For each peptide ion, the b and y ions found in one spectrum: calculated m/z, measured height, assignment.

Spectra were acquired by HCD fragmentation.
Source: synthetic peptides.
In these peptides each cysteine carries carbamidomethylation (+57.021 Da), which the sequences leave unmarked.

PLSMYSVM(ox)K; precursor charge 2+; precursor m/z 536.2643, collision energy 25
147.113 ... 6% "y1+", 211.144 ... 38% "b2+", 294.148 ... 5% "y2+", 298.176 ... 10% "b3+", 480.249 ... 2% "y4+",
643.312 ... 7% "y5+", 774.352 ... 10% "y6+", 861.384 ... 100% "y7+", 974.469 ... 27% "y8+"

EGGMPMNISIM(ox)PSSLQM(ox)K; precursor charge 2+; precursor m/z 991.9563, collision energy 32
147.113 ... 15% "y1+", 244.093 ... 52% "b3+", 294.148 ... 23% "y2+", 375.133 ... 12% "b4+", 422.207 ... 10% "y3+",
603.227 ... 6% "b6+", 622.323 ... 15% "y5+", 709.355 ... 8% "y6+", 804.893 ... 22% "y14++", 806.408 ... 100% "y7+",
830.354 ... 10% "b8+", 917.386 ... 4% "b9+", 953.443 ... 38% "y8+", 1066.527 ... 12% "y9+", 1153.559 ... 54% "y10+",
1266.643 ... 8% "y11+", 1380.686 ... 9% "y12+", 1608.779 ... 12% "y14+"

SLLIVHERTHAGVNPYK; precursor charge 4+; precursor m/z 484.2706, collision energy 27
147.113 ... 3% "y1+", 201.123 ... 11% "b2+", 310.176 ... 1% "y2+", 314.207 ... 2% "b3+", 374.703 ... 1% "y7++",
407.229 ... 2% "y3+", 427.292 ... 1% "b4+", 470.241 ... 6% "y12+++", 503.264 ... 16% "y13+++", 509.951 ... 1% "b14+++",
521.272 ... 1% "y4+", 540.958 ... 23% "y14+++", 571.807 ... 1% "y10++", 578.653 ... 100% "y15+++", 593.838 ... 1% "b10++",
616.348 ... 9% "y16+++", 620.340 ... 1% "y5+", 636.328 ... 4% "y11++", 657.867 ... 1% "b12++", 677.362 ... 2% "y6+",
704.858 ... 10% "y12++", 707.402 ... 1% "b13++", 748.399 ... 1% "y7+", 754.392 ... 13% "y13++", 764.423 ... 1% "b14++",
810.934 ... 2% "y14++"